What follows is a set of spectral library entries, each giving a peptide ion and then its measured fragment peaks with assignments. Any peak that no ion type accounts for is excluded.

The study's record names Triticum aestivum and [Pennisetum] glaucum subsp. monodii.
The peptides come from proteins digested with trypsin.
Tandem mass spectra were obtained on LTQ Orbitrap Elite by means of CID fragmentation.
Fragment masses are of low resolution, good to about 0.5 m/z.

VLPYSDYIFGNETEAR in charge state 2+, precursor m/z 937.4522
#1 476.41(3) = y(4)
#2 605.29(2) = y(5)
#3 719.47(5) = y(6)
#4 776.35(19) = y(7)
#5 777.41(6) = y(7) M+1
#6 822.64(12) = y(14)-H2O++
#7 831.63(100) = y(14)++
#8 838.33(3) = b(7)
#9 905.43(3) = y(8)-H2O
#10 906.37(4) = y(8)-NH3
#11 907.47(2) = y(8)-NH3 M+1
#12 1036.61(11) = y(9)
#13 1037.60(5) = y(9) M+1
#14 1098.57(5) = b(9)
#15 1099.65(4) = b(9) M+1
#16 1199.65(8) = y(10)
#17 1314.60(4) = y(11)
#18 1315.68(2) = y(11) M+1
#19 1401.58(5) = y(12)
#20 1661.62(3) = y(14)
Conf.: 99%

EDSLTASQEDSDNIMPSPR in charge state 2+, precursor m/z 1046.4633
#1 456.34(40) = y(4)
#2 587.26(18) = y(5)
#3 797.60(8) = y(7)-NH3
#4 929.66(10) = y(8)
#5 982.29(7) = y(18)++
#6 1016.19(100) = y(9)
#7 1131.69(8) = y(10)
#8 1475.52(20) = y(13)
#9 1476.63(11) = y(13) M+1
#10 1487.91(18) = b(14)-H2O
#11 1505.67(8) = b(14)
#12 1619.81(14) = b(15)-NH3
Conf.: 99%

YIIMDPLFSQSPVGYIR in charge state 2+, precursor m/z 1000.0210
#1 634.17(30) = y(11)++
#2 636.42(65) = b(5)
#3 682.70(81) = y(12)++
#4 704.38(67) = y(6)
#5 791.60(89) = y(7)
#6 792.73(56) = y(7) M+1
#7 1006.58(77) = y(9)
#8 1007.72(43) = y(9) M+1
#9 1153.70(42) = y(10)
#10 1295.74(32) = b(11)
#11 1363.97(100) = y(12)
#12 1478.81(45) = y(13)
Conf.: 99%

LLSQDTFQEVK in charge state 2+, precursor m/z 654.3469
#1 227.18(15) = b(2)
#2 503.13(25) = y(4)
#3 532.55(40) = y(9)-H2O++
#4 539.40(20) = b(5)-H2O
#5 541.53(44) = y(9)++
#6 597.66(32) = y(10)++
#7 751.51(24) = y(6)
#8 866.44(62) = y(7)
#9 867.47(23) = y(7) M+1
#10 1081.50(100) = y(9)
#11 1082.51(49) = y(9) M+1
Conf.: 99%